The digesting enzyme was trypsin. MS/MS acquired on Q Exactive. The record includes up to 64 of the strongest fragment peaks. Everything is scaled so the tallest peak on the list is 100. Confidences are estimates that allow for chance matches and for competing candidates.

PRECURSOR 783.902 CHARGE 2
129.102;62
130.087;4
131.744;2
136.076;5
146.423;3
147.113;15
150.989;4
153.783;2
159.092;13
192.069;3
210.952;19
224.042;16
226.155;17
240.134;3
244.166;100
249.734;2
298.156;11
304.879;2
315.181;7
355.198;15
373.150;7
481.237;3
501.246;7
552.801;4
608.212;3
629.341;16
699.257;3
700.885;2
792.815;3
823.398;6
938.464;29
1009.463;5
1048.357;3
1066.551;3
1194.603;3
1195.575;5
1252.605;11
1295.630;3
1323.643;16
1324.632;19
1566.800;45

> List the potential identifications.
1) KWGEKPSFAYEPK (confidence 99%)

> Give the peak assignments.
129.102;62 y1-H2O
130.087;4 y1-NH3
131.744;2 n/a
136.076;5 imm(Y)
146.423;3 n/a
147.113;15 y1
150.989;4 n/a
153.783;2 n/a
159.092;13 imm(W)
192.069;3 n/a
210.952;19 n/a
224.042;16 n/a
226.155;17 y2-H2O
240.134;3 n/a
244.166;100 y2
249.734;2 n/a
298.156;11 b2-NH3
304.879;2 n/a
315.181;7 b2
355.198;15 y3-H2O
373.150;7 int(WGE)
481.237;3 n/a
501.246;7 b4
552.801;4 n/a
608.212;3 n/a
629.341;16 b5
699.257;3 n/a
700.885;2 n/a
792.815;3 n/a
823.398;6 y7-H2O
938.464;29 y8
1009.463;5 n/a
1048.357;3 n/a
1066.551;3 y9
1194.603;3 b10
1195.575;5 n/a
1252.605;11 y11
1295.630;3 n/a
1323.643;16 b11
1324.632;19 n/a
1566.800;45 precursor

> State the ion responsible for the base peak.
m/z 244.166 is labelled y2, which refers to the last 2 residues (PK), charge 1+.

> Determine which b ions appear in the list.
b2, b4, b5, b10 and b11.

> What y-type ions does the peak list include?
y1, y2, y8, y9 and y11.